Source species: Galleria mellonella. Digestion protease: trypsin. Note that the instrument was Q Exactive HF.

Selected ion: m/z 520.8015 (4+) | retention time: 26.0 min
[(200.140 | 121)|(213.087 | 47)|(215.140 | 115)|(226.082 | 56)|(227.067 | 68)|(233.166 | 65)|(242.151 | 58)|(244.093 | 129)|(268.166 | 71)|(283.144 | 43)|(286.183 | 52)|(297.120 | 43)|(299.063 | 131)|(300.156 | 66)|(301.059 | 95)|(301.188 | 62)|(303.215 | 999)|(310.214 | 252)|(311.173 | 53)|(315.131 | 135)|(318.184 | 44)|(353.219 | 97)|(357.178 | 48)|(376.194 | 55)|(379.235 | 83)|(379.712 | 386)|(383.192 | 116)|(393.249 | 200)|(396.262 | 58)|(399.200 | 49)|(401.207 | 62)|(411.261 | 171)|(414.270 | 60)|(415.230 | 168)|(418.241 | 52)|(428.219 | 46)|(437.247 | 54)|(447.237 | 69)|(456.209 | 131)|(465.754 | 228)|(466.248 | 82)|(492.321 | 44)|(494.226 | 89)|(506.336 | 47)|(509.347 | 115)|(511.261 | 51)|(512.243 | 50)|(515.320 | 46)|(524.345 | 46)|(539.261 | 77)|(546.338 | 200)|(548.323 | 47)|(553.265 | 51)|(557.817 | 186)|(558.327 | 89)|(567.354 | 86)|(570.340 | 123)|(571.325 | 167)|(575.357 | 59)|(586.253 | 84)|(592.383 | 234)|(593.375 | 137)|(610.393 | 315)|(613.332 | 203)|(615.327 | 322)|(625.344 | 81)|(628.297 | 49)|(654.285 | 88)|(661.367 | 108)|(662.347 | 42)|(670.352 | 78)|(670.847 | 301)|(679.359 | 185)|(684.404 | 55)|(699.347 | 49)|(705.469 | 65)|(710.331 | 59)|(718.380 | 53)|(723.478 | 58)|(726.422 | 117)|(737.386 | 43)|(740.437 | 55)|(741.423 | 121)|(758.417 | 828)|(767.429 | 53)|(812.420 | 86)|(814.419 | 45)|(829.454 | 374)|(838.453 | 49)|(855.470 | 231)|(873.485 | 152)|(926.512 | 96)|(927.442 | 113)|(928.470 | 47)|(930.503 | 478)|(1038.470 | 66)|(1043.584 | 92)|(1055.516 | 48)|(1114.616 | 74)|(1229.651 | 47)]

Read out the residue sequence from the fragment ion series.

The precursor appears at m/z 520.8015 with charge 4+; its neutral mass is 2079.177 Da.

y ladder, starting at 19.018 for water plus a proton, read from the C-terminus:
y2 303.215: +284.197 = a gap that fits K + R (order open)
y3 418.241: +115.026 = D
y4 546.338: +128.097 = K
y5 661.367: +115.029 = D
y6 758.417: +97.050 = P
y7 829.454: +71.037 = A
y8 930.503: +101.049 = T
y9 1043.584: +113.081 = L/I
y10 1114.616: +71.032 = A
y11 1229.651: +115.035 = D
Interval from the last y ion to the full peptide (MH+): 850.53 = a stretch of undetermined residues

b-ion ladder, read starting at the N-terminus, from a single proton (1.007):
b2 200.140: +199.133 = a gap that fits A + K (order open)
b4 396.262: +196.122 = a gap that fits P + V (order open)
b5 509.347: +113.085 = L/I
b6 610.393: +101.046 = T
b7 723.478: +113.085 = L/I

Across the two ladders, b 723.478 to the complement of y 1229.651: 128.06 = Q

Sequence with mass gaps: {199.133}{196.122}LTLQDALTAPDKD{284.197}. L stands for leucine or isoleucine, which have the same mass.

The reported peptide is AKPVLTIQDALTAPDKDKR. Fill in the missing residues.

AK weighs 199.132, for the gap of 199.133.
PV weighs 196.121, for the gap of 196.122.
KR weighs 284.196, for the gap of 284.197.
Total: 2079.169 Da calculated, 2079.177 Da from the precursor.

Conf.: 99%
Interpreted peaks: b2 (200.140), int(PD) (213.087), int(LT) (215.140), int(IQ) (242.151), int(QD) (244.093), int(DAL) (300.156), y2 (303.215), int(PVL) (310.214), int(QDA) (315.131), int(IQD) (357.178), b4-NH3 (379.235), y6²⁺ (379.712), b4 (396.262), int(DALT) (401.207), int(PVLT) (411.261), y7²⁺ (415.230), y3 (418.241), int(PDKD) (456.209), y8²⁺ (465.754), b5-NH3 (492.321), b5 (509.347), int(PVLTI) (524.345), y4 (546.338), y10²⁺ (557.817), b6-H2O (592.383), b6 (610.393), y11²⁺ (615.327), y5 (661.367), y12-H2O²⁺ (670.352), y12-NH3²⁺ (670.847), y12²⁺ (679.359), b7-H2O (705.469), b7 (723.478), y6 (758.417), y7 (829.454), y8 (930.503), y9 (1043.584), y10 (1114.616), y11 (1229.651)
Probable second peptide in the scan: LANGLGEIPR (2+), giving y5 (571.325), y6 (684.404), y7 (741.423), y8 (855.470), y9 (926.512)